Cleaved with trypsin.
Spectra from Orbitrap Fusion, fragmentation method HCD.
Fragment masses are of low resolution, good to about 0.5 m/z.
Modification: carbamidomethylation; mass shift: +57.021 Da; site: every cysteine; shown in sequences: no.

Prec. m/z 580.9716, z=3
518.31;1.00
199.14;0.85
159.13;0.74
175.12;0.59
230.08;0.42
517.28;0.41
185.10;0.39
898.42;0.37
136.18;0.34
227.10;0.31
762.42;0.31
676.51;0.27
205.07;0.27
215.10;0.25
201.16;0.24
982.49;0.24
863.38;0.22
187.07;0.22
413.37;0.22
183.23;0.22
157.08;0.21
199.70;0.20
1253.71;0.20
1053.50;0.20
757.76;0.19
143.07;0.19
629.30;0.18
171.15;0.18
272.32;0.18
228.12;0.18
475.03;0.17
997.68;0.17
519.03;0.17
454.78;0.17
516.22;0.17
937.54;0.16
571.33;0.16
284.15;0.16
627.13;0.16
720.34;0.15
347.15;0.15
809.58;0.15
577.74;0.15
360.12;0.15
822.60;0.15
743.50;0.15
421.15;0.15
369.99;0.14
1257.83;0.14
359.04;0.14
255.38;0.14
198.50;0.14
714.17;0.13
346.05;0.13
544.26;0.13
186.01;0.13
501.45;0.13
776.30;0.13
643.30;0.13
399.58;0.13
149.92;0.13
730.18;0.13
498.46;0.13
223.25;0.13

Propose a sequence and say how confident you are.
{"ILSGLGFADHLVPMDR": "99%"}

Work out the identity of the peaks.
y1-H2O 157.08
y1 175.12
a2 199.14
b2 227.10
y3 421.15
y4 518.31
y11(2+) 629.30
y14(2+) 757.76
y8 982.49
y9 1053.50

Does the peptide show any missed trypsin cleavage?
No site was missed.

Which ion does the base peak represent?
The ion at m/z 518.31 is y4, corresponding to the last 4 residues (PMDR), charge 1+.